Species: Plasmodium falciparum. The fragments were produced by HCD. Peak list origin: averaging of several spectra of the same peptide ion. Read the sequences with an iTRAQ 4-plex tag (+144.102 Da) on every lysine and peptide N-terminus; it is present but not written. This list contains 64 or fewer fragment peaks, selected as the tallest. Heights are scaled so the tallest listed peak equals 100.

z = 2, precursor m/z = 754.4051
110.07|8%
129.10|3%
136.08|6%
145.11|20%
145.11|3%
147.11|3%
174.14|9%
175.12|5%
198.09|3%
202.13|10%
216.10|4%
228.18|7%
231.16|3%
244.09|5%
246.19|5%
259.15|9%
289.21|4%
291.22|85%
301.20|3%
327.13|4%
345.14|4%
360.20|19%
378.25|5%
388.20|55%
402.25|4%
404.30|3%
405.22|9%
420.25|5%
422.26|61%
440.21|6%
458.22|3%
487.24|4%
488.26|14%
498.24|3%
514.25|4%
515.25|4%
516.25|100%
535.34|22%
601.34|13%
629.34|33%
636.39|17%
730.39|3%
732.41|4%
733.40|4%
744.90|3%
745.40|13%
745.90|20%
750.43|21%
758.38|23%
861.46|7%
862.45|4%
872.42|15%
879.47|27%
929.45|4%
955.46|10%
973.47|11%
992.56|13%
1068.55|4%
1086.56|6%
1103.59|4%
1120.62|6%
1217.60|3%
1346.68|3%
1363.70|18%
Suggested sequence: GGEQIENTLMK
Match probability: 99%
Other contenders: none in contention
Calculated mass: 1506.7956 Da
Assigned peaks: intact tag 145.11, a1 174.14, internal NT-H2O 198.09, b1 202.13, internal NT 216.10, a2 231.16, internal EN 244.09, b2 259.15, y1 291.22, internal ENT-H2O 327.13, internal ENT 345.14, a3 360.20, b3 388.20, y2 422.26, internal IENT 458.22, a4 488.26, b4-H2O 498.24, b4 516.25, y3 535.34, a5 601.34, b5 629.34, y4 636.39, a6 730.39, y5-H2O 732.41, y5-NH3 733.40, prec-H2O²⁺ 745.40, prec-NH3²⁺ 745.90, y5 750.43, b6 758.38, y6-H2O 861.46, y6-NH3 862.45, b7 872.42, y6 879.47, b8-H2O 955.46, b8 973.47, y7 992.56, b9-H2O 1068.55, b9 1086.56, y8-NH3 1103.59, y8 1120.62, b10 1217.60